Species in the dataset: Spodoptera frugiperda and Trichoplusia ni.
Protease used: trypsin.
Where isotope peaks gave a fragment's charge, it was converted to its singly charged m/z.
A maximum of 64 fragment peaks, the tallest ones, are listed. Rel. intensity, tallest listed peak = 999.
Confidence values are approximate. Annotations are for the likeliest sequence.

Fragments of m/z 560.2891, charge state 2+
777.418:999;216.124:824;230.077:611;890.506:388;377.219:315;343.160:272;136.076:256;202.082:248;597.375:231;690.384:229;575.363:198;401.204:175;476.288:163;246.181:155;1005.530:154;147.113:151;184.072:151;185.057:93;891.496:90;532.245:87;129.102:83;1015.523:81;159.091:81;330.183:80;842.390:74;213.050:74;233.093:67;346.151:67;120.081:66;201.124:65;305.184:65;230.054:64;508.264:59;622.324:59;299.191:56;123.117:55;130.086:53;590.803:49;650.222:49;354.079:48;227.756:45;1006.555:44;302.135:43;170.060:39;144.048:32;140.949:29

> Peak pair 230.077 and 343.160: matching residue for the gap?
The match is leucine or isoleucine (L/I): gap 113.083, residue mass 113.084.

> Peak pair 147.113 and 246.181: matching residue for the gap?
Spacing 99.068 -> valine (V), residue mass 99.068.

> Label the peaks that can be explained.
147.113  y(1)+
246.181  y(2)+
377.219  y(3)+
476.288  y(4)+
575.363  y(5)+
690.384  y(6)+
777.418  y(7)+
890.506  y(8)+
1005.530  y(9)+
230.077  b(2)+
343.160  b(3)+
129.102  y(1)-H2O+
130.086  y(1)-NH3+
213.050  b(2)-NH3+
202.082  a(2)+
201.124  internal LS
302.135  internal SDV
330.183  internal VVM
401.204  internal SDVV

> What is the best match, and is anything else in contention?
- NDLSDVVMVK 0.99